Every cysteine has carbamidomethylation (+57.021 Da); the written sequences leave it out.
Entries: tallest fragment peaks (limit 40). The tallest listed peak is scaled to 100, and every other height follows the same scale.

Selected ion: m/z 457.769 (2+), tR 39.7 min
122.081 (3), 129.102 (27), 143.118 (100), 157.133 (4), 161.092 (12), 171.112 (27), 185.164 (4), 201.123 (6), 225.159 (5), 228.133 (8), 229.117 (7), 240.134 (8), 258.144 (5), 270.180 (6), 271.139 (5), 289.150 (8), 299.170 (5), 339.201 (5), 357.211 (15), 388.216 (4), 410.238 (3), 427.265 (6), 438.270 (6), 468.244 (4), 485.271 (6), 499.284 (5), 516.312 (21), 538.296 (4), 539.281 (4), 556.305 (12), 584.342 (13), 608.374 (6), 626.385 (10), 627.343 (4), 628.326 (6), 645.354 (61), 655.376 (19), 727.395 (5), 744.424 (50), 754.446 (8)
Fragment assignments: 161.092 -> y2, 289.150 -> y3, 388.216 -> y4, 516.312 -> y5, 645.354 -> y6, 744.424 -> y7, 171.112 -> b2, 270.180 -> b3, 626.385 -> b6, 754.446 -> b7, 271.139 -> y3-H2O, 499.284 -> y5-NH3, 627.343 -> y6-H2O, 628.326 -> y6-NH3, 727.395 -> y7-NH3, 608.374 -> b6-H2O, 143.118 -> a2, 201.123 -> VE-CO internal, 228.133 -> VQ internal, 229.117 -> VE internal, 240.134 -> EK-H2O internal, 258.144 -> EK internal, 299.170 -> VQA internal, 339.201 -> VEK-H2O internal, 357.211 -> VEK internal, 427.265 -> KVQA internal, 485.271 -> EKVQ internal
Hits:
1. GLVEKVQAA: near certain
Modified residues: none
Protein match: Apolipoprotein E (APOE, P02649)
Position in protein: 296-304
Neutral mass: 913.523 Da
Residues whose order the peaks leave open: G1-L2

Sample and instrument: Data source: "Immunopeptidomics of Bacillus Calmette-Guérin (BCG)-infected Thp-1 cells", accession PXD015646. The sample: organism: Homo sapiens infected with Mycobacterium bovis BCG; strain: THP-1; material: macrophage-like cells (PMA-differentiated); treatment: infection with BCG-GFP; extract: HLA class I-bound peptides (W6/32 immunoprecipitation); fraction: pooled odd HPLC fractions. Peptides analyzed as is, no protease digest. Spectrometer: Orbitrap Fusion Lumos.